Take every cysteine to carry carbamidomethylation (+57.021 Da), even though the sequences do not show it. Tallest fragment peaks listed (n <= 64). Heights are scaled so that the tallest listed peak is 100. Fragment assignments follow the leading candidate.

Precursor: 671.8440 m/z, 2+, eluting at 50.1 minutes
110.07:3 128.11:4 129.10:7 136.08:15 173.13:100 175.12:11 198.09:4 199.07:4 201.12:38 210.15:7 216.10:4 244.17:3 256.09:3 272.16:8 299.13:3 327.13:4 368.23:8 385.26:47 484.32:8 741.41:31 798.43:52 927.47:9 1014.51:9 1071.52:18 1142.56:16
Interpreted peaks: 175.12 (y1 +R), 385.26 (y3 +PL), 484.32 (y4 +V), 741.41 (y6 +PC), 798.43 (y7 +G), 927.47 (y8 +E), 1014.51 (y9 +S), 1071.52 (y10 +G), 1142.56 (y11 +A), 201.12 (b2 +SI), 272.16 (b3 +A), 368.23 (y3-NH3), 173.13 (a2), 244.17 (a3), 198.09 (internal AGS-H2O), 216.10 (internal AGS)
Ranking:
#1 SIAGSEGPCVPLR - very high, 99%
PTMs: only the fixed ones | Calculated monoisotopic mass: 1341.6711 Da | Mass error: +1.8 ppm | Bond coverage: 9 of 12 | Taxon: Toxoplasma gondii | Observed mass: 1341.673 Da

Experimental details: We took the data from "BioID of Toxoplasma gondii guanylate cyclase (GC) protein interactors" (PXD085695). The sample material stems from Toxoplasma gondii RH. Sample details: strain: RH; material: tachyzoites (purified from human foreskin fibroblasts); treatment: biotin 160 µM; time: 18 h; medium: D10 medium on human foreskin fibroblasts; extract: streptavidin pull-down of biotinylated proteins, on-bead trypsin digest. Cleavage enzyme: trypsin. Instrument: Q Exactive.